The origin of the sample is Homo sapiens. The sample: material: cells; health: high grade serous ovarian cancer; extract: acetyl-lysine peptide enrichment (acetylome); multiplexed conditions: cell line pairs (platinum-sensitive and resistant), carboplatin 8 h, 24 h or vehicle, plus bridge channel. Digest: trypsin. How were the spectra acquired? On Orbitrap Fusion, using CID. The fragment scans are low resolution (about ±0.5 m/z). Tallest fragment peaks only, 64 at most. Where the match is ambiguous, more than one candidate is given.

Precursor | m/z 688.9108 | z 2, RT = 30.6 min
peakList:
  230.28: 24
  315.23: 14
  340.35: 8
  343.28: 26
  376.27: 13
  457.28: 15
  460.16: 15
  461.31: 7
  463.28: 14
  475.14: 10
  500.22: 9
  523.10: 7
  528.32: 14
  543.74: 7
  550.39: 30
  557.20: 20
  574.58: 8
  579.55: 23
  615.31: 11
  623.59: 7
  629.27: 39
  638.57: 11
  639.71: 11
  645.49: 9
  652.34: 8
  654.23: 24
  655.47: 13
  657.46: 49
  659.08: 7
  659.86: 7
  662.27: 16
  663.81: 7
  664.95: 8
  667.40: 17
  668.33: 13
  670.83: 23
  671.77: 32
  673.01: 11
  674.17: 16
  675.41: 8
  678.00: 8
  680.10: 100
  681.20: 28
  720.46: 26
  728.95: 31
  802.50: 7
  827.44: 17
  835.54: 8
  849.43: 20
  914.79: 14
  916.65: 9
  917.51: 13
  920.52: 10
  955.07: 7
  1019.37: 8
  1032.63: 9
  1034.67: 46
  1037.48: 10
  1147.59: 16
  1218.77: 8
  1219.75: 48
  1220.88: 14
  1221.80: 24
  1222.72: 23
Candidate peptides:
  [+229.1629]-INAEK[+42.0106]SSK[+229.1629] (99%)
PTMs: a TMT 6/10/11-plex tag on the N-terminus, acetylation on K5 and a TMT 6/10/11-plex tag on K8
Formula: C54[13C]8H107N13[15N]2O19
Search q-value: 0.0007
Protein: Protein dpy-30 homolog (DPY30, Q9C005)
Species: Homo sapiens
Stretches of unproven order: none
Peak labels:
| m/z | ion |
|---|---|
| 315.23 | a1 |
| 343.28 | b1 |
| 376.27 | y1 |
| 457.28 | b2 |
| 463.28 | y2 |
| 500.22 | a3 |
| 528.32 | b3 |
| 550.39 | y3 |
| 657.46 | b4 |
| 680.10 | parent-H2O^2+ |
| 720.46 | y4 |
| 827.44 | b5 |
| 849.43 | y5 |
| 920.52 | y6 |
| 1034.67 | y7 |